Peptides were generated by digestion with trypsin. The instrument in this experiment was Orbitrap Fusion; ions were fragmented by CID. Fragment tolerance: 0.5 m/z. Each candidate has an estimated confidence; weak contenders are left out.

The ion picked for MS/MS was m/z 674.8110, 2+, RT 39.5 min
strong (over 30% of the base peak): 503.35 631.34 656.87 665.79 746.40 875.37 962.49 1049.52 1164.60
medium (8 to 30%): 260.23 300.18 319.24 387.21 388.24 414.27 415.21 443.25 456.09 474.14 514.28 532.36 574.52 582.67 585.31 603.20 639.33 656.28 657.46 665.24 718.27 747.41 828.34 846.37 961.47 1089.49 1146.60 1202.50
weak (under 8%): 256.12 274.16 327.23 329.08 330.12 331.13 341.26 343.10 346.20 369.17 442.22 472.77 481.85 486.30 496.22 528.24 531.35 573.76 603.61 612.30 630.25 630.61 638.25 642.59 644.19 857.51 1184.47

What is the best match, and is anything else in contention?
{"AIDSSEDGADQLK": 0.99}

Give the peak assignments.
260.23 [y2], 300.18 [b3], 369.17 [b4-H2O], 387.21 [b4], 388.24 [y3], 456.09 [b5-H2O], 472.77 [y9-H2O^2], 474.14 [b5], 481.85 [y9^2], 486.30 [y4-NH3], 503.35 [y4], 573.76 [y11-H2O^2], 582.67 [y11^2], 585.31 [b6-H2O], 603.20 [b6], 631.34 [y6], 639.33 [y12^2], 665.79 [precursor-H2O^2], 718.27 [b7], 746.40 [y7], 747.41 [y7 13C], 828.34 [b9-H2O], 846.37 [b9], 857.51 [y8-H2O], 875.37 [y8], 961.47 [b10], 962.49 [y9], 1049.52 [y10], 1089.49 [b11], 1146.60 [y11-H2O], 1164.60 [y11], 1184.47 [b12-H2O], 1202.50 [b12]

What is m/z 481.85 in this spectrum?
The ion at m/z 481.85 is y9^2, corresponding to the last 9 residues (SEDGADQLK), charge 2+.

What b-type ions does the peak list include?
b3, b4, b5, b6, b7, b9, b10, b11 and b12.

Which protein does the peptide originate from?
HMG box domain-containing protein (AB1Y20_004673, A0AB34IY76), residues 175 to 187.